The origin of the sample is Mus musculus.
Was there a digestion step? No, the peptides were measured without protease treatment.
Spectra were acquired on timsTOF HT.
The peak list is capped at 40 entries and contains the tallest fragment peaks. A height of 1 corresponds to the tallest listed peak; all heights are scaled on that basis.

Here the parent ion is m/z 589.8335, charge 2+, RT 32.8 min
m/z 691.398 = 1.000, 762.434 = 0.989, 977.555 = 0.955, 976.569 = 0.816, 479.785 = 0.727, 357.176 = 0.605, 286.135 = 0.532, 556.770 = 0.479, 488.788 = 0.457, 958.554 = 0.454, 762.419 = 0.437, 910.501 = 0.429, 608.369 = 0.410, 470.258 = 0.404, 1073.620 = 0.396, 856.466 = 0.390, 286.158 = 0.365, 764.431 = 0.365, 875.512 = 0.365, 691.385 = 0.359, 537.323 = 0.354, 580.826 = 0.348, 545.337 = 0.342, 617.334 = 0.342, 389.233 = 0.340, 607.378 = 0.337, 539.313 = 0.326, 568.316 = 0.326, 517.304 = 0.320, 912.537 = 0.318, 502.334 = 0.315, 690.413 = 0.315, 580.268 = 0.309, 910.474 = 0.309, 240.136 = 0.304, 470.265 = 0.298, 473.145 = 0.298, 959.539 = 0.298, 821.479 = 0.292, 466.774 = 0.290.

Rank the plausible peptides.
TTTLAFKFLH - 0.99

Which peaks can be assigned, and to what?
- b5-H2O, 470.265
- y8-H2O^2+, 479.785
- y8^2+, 488.788
- y9^2+, 539.313
- precursor-H2O^2+, 580.826
- b6-H2O, 617.334
- y5, 691.398
- y6, 762.434
- y7, 875.512
- b8, 910.501
- y8-H2O, 958.554
- y8-NH3, 959.539
- y8, 976.569

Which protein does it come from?
Proteasome subunit beta type-5 (Psmb5, O55234), residues 60 to 69.

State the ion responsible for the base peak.
Peak m/z 691.398 -> y5: the last 5 residues (FKFLH), charge 1+.